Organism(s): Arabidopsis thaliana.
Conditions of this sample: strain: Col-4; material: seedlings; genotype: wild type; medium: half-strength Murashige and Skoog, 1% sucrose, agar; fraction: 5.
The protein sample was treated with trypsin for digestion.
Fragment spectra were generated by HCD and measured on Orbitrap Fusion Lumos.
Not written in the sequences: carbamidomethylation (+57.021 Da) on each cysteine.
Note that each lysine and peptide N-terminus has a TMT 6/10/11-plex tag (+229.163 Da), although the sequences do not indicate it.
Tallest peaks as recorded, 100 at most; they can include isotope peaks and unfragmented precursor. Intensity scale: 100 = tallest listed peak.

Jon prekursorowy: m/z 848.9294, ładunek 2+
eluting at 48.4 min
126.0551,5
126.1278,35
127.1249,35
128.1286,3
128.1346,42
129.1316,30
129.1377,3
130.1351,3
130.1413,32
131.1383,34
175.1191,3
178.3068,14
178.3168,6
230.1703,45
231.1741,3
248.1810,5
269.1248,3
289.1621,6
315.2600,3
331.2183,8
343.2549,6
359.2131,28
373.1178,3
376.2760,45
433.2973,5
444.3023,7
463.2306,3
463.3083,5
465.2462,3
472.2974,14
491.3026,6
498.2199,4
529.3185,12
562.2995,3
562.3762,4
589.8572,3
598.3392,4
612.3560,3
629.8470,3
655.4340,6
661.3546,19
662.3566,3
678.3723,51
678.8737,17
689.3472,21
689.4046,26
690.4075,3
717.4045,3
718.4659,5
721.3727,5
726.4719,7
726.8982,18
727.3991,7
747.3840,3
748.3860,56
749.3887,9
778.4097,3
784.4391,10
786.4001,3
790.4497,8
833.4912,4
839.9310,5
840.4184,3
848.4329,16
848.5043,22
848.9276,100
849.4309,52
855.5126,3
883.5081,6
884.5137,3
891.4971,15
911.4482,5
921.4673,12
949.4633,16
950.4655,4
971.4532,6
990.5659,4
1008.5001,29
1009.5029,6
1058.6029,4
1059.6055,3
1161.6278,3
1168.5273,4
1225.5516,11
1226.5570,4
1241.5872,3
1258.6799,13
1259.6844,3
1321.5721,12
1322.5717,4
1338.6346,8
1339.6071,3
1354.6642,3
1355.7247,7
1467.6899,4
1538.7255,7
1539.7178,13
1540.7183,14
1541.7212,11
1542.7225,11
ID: EIGCPYPCDK
Chance of being right: 99%
Calculated mass: 1695.8366 Da
Error: +4.5 ppm
Share of listed intensity explained: 63%
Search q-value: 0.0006
Neutral mass: 1695.844 Da
Stretches of unproven order: P7-C8
Fragment ions: 126.1278 -> tag reporter | 127.1249 -> tag reporter | 128.1286 -> tag reporter | 128.1346 -> tag reporter | 129.1316 -> tag reporter | 129.1377 -> tag reporter | 130.1351 -> tag reporter | 130.1413 -> tag reporter | 131.1383 -> tag reporter | 230.1703 -> cleaved tag | 231.1741 -> cleaved tag M+1 | 331.2183 -> a1 | 359.2131 -> b1 | 373.1178 -> int PCD | 376.2760 -> y1 | 444.3023 -> a2 | 472.2974 -> b2 | 491.3026 -> y2 | 529.3185 -> b3 | 661.3546 -> a4 | 662.3566 -> a4 M+1 | 689.3472 -> b4 | 748.3860 -> y4 | 749.3887 -> y4 M+1 | 786.4001 -> b5 | 840.4184 -> p-NH3^2 | 848.9276 -> p^2 | 849.4309 -> p^2 M+1 | 911.4482 -> y5 | 921.4673 -> a6 | 949.4633 -> b6 | 950.4655 -> b6 M+1 | 1008.5001 -> y6 | 1009.5029 -> y6 M+1 | 1168.5273 -> y7 | 1225.5516 -> y8 | 1226.5570 -> y8 M+1 | 1321.5721 -> b9 | 1322.5717 -> b9 M+1 | 1338.6346 -> y9